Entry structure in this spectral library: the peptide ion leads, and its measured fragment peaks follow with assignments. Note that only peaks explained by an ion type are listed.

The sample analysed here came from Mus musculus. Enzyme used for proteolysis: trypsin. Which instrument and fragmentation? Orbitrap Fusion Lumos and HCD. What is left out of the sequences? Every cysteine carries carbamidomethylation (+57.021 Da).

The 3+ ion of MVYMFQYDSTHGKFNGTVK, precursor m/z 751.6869
Masse 203.121 Int. 92 <a2+>
Masse 231.116 Int. 40 <b2+>
Masse 246.181 Int. 5 <y2+>
Masse 263.139 Int. 4 <internal VY>
Masse 267.116 Int. 25 <internal YM-CO>
Masse 276.134 Int. 16 <internal FQ>
Masse 295.110 Int. 17 <internal YM>
Masse 394.179 Int. 30 <b3+>
Masse 404.249 Int. 5 <y4+>
Masse 407.172 Int. 6 <internal MFQ>
Masse 442.181 Int. 5 <internal YMF>
Masse 518.292 Int. 6 <y5+>
Masse 570.237 Int. 5 <internal YMFQ>
Masse 588.311 Int. 5 <y11++>
Masse 645.826 Int. 9 <y12++>
Masse 665.362 Int. 10 <y6+>
Masse 718.342 Int. 4 <y13-H2O++>
Masse 727.356 Int. 25 <y13++>
Masse 782.381 Int. 9 <y14-H2O++>
Masse 782.872 Int. 28 <y14-NH3++>
Masse 791.389 Int. 17 <y14++>
Masse 791.884 Int. 18 <y14++ M+1>
Masse 793.455 Int. 5 <y7+>
Masse 850.480 Int. 23 <y8+>
Masse 855.912 Int. 9 <y15-H2O++>
Masse 864.918 Int. 67 <y15++>
Masse 921.437 Int. 5 <y16-H2O++>
Masse 921.927 Int. 7 <y16-NH3++>
Masse 930.445 Int. 37 <y16++>
Masse 987.538 Int. 17 <y9+>
Masse 1002.966 Int. 7 <y17-H2O++>
Masse 1003.464 Int. 17 <y17-NH3++>
Masse 1011.968 Int. 64 <y17++>
Masse 1012.472 Int. 100 <y17++ M+1>
Masse 1061.490 Int. 7 <y18++>
Masse 1088.579 Int. 8 <y10+>
Masse 1175.613 Int. 15 <y11+>
Masse 1290.639 Int. 18 <y12+>
Masse 1436.675 Int. 4 <y13-NH3+>
Masse 1453.700 Int. 20 <y13+>
Masse 1564.728 Int. 4 <y14-NH3+>
Confidence: 99%

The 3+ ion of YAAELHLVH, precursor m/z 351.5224
Masse 102.055 Int. 5 <imm E>
Masse 110.071 Int. 29 <imm H>
Masse 115.086 Int. 12 <internal AA-CO>
Masse 136.075 Int. 100 <imm Y>
Masse 143.081 Int. 12 <internal AA>
Masse 156.076 Int. 32 <y1+>
Masse 173.091 Int. 8 <internal AE-CO>
Masse 201.086 Int. 7 <internal AE>
Masse 207.113 Int. 12 <a2+>
Masse 223.155 Int. 5 <internal LH-CO>
Masse 235.107 Int. 4 <b2+>
Masse 237.133 Int. 4 <y2-H2O+>
Masse 251.149 Int. 18 <internal LH>
Masse 253.148 Int. 10 <y4++>
Masse 255.144 Int. 14 <y2+>
Masse 272.125 Int. 5 <internal AAE>
Masse 309.690 Int. 7 <y5++>
Masse 362.182 Int. 5 <internal ELH-H2O>
Masse 364.235 Int. 12 <internal LHL>
Masse 365.205 Int. 6 <y6-H2O++>
Masse 368.229 Int. 11 <y3+>
Masse 380.193 Int. 9 <internal ELH>
Masse 409.729 Int. 4 <y7++>
Masse 505.286 Int. 9 <y4+>
Masse 618.370 Int. 4 <y5+>
Confidence: 99%